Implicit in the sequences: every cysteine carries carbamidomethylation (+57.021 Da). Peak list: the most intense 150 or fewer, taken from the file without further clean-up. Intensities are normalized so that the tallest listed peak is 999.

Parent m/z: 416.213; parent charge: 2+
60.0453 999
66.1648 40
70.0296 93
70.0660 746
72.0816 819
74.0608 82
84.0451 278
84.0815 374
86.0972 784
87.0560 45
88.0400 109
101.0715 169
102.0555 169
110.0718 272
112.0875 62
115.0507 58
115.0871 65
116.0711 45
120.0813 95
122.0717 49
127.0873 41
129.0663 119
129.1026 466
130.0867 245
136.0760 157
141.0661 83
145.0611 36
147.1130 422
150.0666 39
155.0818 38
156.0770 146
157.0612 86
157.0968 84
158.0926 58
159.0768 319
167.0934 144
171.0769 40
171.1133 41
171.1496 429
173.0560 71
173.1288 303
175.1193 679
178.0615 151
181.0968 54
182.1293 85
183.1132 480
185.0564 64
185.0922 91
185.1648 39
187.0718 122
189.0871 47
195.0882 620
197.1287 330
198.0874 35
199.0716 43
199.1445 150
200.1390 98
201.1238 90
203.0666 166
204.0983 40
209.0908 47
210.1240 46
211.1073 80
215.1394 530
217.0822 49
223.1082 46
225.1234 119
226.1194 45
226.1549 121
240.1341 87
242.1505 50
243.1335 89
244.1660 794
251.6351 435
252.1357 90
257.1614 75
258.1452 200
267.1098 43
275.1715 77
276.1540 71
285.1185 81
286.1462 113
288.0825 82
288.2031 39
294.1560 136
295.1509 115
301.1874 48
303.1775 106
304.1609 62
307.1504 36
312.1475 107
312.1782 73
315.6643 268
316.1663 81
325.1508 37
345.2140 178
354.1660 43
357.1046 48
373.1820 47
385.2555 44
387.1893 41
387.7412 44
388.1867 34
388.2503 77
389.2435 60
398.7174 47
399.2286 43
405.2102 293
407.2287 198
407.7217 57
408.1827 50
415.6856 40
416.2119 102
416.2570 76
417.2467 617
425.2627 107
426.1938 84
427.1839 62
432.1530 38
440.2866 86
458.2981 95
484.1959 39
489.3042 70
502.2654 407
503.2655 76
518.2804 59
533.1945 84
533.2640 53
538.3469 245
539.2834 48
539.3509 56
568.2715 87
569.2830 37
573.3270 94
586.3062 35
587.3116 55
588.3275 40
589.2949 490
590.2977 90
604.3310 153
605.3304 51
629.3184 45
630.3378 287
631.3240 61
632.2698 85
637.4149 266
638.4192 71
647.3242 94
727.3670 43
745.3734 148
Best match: SNGDLTPK
Estimated probability: 0.99
Alternative assignments: n/a
Modified residues: none
Monoisotopic mass: 830.4134 Da
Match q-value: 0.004
Protein match: MARCKS-related protein (Marcksl1, P28667)
Residues: 36-43
What each peak is:
a1+: 60.0453
Imm-P: 70.0660
Imm-T: 74.0608
Imm-K-NH3: 84.0815
Imm-L/I: 86.0972
Imm-N: 87.0560
Imm-D: 88.0400
y1-H2O+: 129.1026
y1-NH3+: 130.0867
y1+: 147.1130
b2-NH3+: 185.0564
y2-H2O+: 226.1549
y2+: 244.1660
y3+: 345.2140
b4-NH3+: 357.1046
int. GDLT: 387.1893
parent++: 416.2119
y4-H2O+: 440.2866
y4+: 458.2981
y5+: 573.3270
y7-NH3+: 727.3670

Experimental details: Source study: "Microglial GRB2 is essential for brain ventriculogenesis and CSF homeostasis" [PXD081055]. Biological source: Mus musculus. Recorded for this sample: material: whole brain; genotype: wild type (Grb2 fl/fl control). Peptides were produced with trypsin as the protease. The instrument was Q Exactive Plus, and the fragmentation method was HCD.